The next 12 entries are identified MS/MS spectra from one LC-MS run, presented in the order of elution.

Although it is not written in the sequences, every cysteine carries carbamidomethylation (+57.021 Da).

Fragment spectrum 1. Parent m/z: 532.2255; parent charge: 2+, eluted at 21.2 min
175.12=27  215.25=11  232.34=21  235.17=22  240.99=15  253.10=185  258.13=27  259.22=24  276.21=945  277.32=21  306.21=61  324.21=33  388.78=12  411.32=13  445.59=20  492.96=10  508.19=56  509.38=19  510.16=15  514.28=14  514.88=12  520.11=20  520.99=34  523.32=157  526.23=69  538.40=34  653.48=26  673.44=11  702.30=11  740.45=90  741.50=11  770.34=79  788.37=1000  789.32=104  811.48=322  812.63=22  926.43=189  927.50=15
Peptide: HDASDFDTR - 0.99
PTMs: none
Molecular formula: C43H62N14O18
Precursor mass error: -0.2 ppm
Backbone bonds with an ion: 7 of 8
Matched peaks: 788.37 b7 | 276.21 y2 | 811.48 y7 | 926.43 y8 | 253.10 b2 | 523.32 precursor-H2O++ | 789.32 b7 M+1 | 740.45 y6 | 770.34 b7-H2O | 526.23 b5 | 306.21 b3-H2O | 508.19 b5-H2O | 538.40 y4 | 324.21 b3 | 258.13 y2-H2O | 175.12 y1 | 653.48 y5 | 235.17 b2-H2O | 812.63 y7 M+1 | 509.38 b5-H2O M+1 | 927.50 y8 M+1 | 741.50 y6 M+1

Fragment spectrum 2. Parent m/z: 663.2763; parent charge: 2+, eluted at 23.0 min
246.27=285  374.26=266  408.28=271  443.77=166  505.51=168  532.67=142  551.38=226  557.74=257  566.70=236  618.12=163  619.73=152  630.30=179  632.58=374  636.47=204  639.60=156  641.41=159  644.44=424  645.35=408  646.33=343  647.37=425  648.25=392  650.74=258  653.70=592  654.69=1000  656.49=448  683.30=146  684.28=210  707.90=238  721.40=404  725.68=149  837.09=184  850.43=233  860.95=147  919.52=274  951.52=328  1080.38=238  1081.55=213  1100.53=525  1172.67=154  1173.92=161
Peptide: MNETESEMQAR - 0.99
PTMs: none
Molecular formula: C50H84N16O22S2
Precursor mass error: -0.5 ppm
Backbone bonds with an ion: 5 of 10
Matched peaks: 654.69 precursor-H2O++ | 721.40 y6 | 951.52 y8 | 246.27 y2 or b2 | 374.26 y3 | 1080.38 b9 or y9 | 850.43 y7 | 505.51 y4

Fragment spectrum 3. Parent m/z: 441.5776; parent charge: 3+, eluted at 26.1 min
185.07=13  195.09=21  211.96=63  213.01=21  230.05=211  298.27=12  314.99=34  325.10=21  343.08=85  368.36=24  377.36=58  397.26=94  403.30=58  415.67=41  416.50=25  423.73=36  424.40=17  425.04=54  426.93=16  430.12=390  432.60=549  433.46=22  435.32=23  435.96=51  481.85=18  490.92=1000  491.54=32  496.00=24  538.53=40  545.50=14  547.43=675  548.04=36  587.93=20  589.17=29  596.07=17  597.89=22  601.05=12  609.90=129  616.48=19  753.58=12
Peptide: DNIVQHAELRK - 0.99
PTMs: none
Molecular formula: C56H95N19O18
Precursor mass error: +0.5 ppm
Backbone bonds with an ion: 3 of 10
Matched peaks: 490.92 y8++ | 547.43 y9++ | 230.05 b2 | 397.26 y10-H2O+++ | 343.08 b3 | 211.96 b2-H2O | 377.36 y6++ | 325.10 b3-H2O

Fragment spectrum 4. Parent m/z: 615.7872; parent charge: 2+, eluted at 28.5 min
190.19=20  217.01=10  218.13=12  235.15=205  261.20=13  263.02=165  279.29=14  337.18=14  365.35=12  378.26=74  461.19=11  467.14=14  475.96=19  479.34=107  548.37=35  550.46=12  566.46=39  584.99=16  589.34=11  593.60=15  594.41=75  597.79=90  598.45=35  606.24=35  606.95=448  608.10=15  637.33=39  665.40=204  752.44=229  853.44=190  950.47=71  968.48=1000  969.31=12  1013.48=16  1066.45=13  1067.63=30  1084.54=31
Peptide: YVDTSADNFAK - 0.99
PTMs: none
Molecular formula: C54H79N13O20
Precursor mass error: +2.8 ppm
Backbone bonds with an ion: 7 of 10
Matched peaks: 968.48 y9 | 606.95 precursor-H2O++ | 752.44 y7 | 235.15 a2 | 665.40 y6 | 853.44 y8 | 263.02 b2 | 479.34 y4 or b4 | 594.41 y5 | 378.26 b3 | 950.47 y9-H2O | 637.33 b6 | 566.46 b5 | 548.37 b5-H2O | 1084.54 b10 | 1013.48 b9 | 969.31 y9 M+1

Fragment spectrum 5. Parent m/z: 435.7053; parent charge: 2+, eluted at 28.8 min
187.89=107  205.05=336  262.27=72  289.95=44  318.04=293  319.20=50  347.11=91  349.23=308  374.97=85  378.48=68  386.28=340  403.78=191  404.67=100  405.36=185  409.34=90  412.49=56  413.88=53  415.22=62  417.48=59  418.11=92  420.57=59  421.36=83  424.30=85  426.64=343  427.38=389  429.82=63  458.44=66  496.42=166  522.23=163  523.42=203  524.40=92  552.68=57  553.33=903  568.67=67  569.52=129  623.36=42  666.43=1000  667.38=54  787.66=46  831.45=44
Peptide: GM(+15.99)LGFSSR - 0.90
PTMs: oxidation on M2
Molecular formula: C36H59N11O12S
Precursor mass error: -12.0 ppm
Backbone bonds with an ion: 5 of 7
Matched peaks: 666.43 y6 | 553.33 y5 | 426.64 precursor-H2O++ | 205.05 b2 | 349.23 y3 | 318.04 b3 | 496.42 y4 | 522.23 b5 | 374.97 b4 | 262.27 y2 | 667.38 y6 M+1

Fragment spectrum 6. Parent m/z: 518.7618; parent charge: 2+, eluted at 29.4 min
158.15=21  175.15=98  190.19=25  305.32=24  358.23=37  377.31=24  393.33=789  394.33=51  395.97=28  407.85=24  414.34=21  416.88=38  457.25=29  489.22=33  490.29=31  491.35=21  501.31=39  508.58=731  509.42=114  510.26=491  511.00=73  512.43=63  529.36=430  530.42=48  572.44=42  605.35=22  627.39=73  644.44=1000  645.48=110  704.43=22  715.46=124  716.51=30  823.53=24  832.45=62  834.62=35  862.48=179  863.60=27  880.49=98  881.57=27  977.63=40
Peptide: RGSLDDAFR - 0.99
PTMs: none
Molecular formula: C43H69N15O15
Precursor mass error: -0.7 ppm
Backbone bonds with an ion: 7 of 8
Matched peaks: 644.44 b6 | 393.33 y3 | 508.58 y4 | 529.36 b5 | 862.48 b8 | 715.46 b7 | 509.42 y4 M+1 | 645.48 b6 M+1 | 175.15 y1 | 880.49 y8 | 627.39 b6-NH3 | 512.43 b5-NH3 | 394.33 y3 M+1 | 530.42 b5 M+1 | 716.51 b7 M+1 | 881.57 y8 M+1 | 863.60 b8 M+1 | 823.53 y7 | 305.32 y2-NH3 | 605.35 y5-H2O | 414.34 b4 | 158.15 y1-NH3

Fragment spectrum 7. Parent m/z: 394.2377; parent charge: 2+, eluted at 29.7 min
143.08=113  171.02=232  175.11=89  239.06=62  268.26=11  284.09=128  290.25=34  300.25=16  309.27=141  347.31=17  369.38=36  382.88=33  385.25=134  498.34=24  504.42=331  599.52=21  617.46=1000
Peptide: AVLLTDR - 0.95
PTMs: none
Molecular formula: C34H62N10O11
Precursor mass error: +1.1 ppm
Backbone bonds with an ion: 4 of 6
Matched peaks: 617.46 y5 | 504.42 y4 | 171.02 b2 | 309.27 y5++ | 385.25 precursor-H2O++ | 284.09 b3 | 143.08 a2 | 175.11 y1 | 369.38 a4 | 290.25 y2 | 498.34 b5 | 599.52 y5-H2O

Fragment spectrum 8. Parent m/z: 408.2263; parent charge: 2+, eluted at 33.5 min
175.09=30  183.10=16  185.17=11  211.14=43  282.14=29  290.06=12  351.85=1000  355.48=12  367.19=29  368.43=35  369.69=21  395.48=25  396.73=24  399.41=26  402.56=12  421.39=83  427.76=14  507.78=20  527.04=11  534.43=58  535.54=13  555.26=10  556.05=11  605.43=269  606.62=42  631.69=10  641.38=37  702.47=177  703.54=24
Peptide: IPALMDR - 0.99
PTMs: none
Molecular formula: C35H62N10O10S
Precursor mass error: +1.1 ppm
Backbone bonds with an ion: 5 of 6
Matched peaks: 351.85 y6++ | 605.43 y5 | 702.47 y6 | 421.39 y3 | 534.43 y4 | 211.14 b2 | 606.62 y5 M+1 | 641.38 b6 | 175.09 y1 | 282.14 b3 | 399.41 precursor-H2O++ | 395.48 b4 | 703.54 y6 M+1 | 535.54 y4 M+1

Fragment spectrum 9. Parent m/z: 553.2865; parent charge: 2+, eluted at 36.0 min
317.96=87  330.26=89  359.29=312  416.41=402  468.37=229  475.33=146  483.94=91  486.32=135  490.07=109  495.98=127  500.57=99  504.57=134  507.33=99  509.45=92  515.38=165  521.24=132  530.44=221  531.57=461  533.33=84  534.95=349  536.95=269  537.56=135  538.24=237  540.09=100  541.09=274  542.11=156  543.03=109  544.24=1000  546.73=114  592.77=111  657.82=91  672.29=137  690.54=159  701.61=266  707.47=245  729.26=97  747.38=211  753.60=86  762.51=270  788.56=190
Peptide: GLFSGEVGSPR - 0.99
PTMs: none
Molecular formula: C48H76N14O16
Precursor mass error: +1.9 ppm
Backbone bonds with an ion: 5 of 10
Matched peaks: 544.24 precursor-H2O++ | 416.41 y4 | 359.29 y3 | 701.61 y7 | 747.38 b8 | 788.56 y8 | 515.38 y5 | 690.54 b7

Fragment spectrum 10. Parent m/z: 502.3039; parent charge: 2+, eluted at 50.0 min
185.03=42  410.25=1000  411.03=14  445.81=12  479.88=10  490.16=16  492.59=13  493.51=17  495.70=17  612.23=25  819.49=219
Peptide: IAPMIALFK - 0.90
PTMs: none
Molecular formula: C49H82N10O10S
Precursor mass error: -0.4 ppm
Backbone bonds with an ion: 1 of 8
Matched peaks: 410.25 y7++ | 819.49 y7 | 185.03 b2

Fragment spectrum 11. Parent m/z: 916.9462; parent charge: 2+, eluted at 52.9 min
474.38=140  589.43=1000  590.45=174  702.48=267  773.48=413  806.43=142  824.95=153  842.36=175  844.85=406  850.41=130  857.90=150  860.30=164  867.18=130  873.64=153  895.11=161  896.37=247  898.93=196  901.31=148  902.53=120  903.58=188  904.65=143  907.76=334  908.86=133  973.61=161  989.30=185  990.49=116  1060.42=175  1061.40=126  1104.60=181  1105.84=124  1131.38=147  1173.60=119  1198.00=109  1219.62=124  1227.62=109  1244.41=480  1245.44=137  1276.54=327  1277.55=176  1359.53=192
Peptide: ALAETAGDMEAAIDWLR - 0.99
PTMs: none
Molecular formula: C79H125N21O27S
Precursor mass error: +0.2 ppm
Backbone bonds with an ion: 10 of 16
Matched peaks: 589.43 y4 | 1244.41 b13 | 773.48 y6 | 907.76 precursor-H2O++ | 1276.54 y11 | 702.48 y5 | 1359.53 b14 | 989.30 b10 | 1104.60 y9 | 1277.55 y11 M+1 | 1060.42 b11 | 842.36 b9-H2O | 590.45 y4 M+1 | 860.30 b9 | 973.61 y8 | 824.95 y15++ | 1131.38 b12 | 474.38 y3 | 1245.44 b13 M+1 | 1061.40 b11 M+1 | 1219.62 y10 | 990.49 b10 M+1

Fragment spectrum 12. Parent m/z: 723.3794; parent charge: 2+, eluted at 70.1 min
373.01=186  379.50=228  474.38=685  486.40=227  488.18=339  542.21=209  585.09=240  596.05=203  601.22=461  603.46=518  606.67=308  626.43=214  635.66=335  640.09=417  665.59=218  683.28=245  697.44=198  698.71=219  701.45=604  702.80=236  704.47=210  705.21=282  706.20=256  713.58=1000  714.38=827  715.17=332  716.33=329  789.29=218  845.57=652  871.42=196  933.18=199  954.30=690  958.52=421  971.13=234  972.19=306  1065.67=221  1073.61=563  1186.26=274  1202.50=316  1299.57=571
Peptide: GSVEDLELEDVLK - 0.99
PTMs: none
Molecular formula: C62H104N14O25
Precursor mass error: +10.1 ppm
Backbone bonds with an ion: 7 of 12
Matched peaks: 474.38 y4 | 845.57 y7 | 1299.57 b12 | 1073.61 y9 | 603.46 y5 | 601.22 b6 | 958.52 y8 | 488.18 b5 | 1202.50 y10 | 972.19 b9 | 373.01 b4

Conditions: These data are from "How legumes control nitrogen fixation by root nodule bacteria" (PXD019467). organism=Rhizobium johnstonii 3841. Sample details: strain: 3841; material: bacterial cells (nodule bacteroids mixed with free-living cells); mix: unlabelled pea nodule bacteroids vs 15N-labelled free-living cells (AMS with succinate). Digestion: trypsin. Acquired on LTQ Orbitrap with CID. Fragment tolerance: 0.5 m/z.